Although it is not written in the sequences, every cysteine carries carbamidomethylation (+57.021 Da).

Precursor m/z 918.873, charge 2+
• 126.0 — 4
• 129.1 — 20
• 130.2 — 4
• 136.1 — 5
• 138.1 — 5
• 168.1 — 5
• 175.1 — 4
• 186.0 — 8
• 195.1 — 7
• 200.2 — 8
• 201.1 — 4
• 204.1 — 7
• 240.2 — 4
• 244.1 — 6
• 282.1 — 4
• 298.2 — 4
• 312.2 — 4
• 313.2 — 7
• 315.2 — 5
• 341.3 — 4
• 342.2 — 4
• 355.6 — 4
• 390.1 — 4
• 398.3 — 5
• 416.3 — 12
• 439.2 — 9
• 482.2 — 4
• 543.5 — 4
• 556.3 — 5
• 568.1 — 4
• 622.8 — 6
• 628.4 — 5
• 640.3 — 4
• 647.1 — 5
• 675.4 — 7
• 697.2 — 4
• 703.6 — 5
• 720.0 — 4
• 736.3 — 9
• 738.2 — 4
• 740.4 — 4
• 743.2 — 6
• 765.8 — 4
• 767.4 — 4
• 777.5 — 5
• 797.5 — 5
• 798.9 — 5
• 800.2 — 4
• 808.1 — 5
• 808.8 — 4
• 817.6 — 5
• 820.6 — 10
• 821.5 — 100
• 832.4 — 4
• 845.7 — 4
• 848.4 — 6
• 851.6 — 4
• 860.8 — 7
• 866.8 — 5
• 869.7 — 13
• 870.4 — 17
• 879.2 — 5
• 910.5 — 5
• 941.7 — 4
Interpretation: HGSLSADDSTPDAS[+79.9663]PGSR (70%) or HGSLSADDSTPDASPGS[+79.9663]R (20%)
Too few site-determining ions to place the modification firmly.
Protein match: C2 calcium-dependent domain-containing protein 4C (C2CD4C, Q8TF44)
Measured neutral mass: 1835.731 Da
Fragment assignments for the first candidate:
| m/z | ion |
|---|---|
| 821.5 | y(16) 2+ |
| 870.4 | b(9) |
| 416.3 | y(4) |
| 195.1 | b(2) |
| 244.1 | y(2)-H2O |
| 848.4 | y(8)-H2O |
| 556.3 | y(6)-H3PO4 |
| 398.3 | y(4)-H2O |
| 282.1 | b(3) |
| 175.1 | y(1) |
| 640.3 | a(7) |
| 482.2 | b(5) |

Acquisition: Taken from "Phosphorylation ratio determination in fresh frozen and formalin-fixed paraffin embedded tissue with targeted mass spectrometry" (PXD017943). Biological source: Homo sapiens. Sample details: material: fresh frozen brain tissue; clinical group: normal brain. The instrument in this experiment was Orbitrap Fusion Lumos. Expect fragment mass errors of up to 0.5 m/z.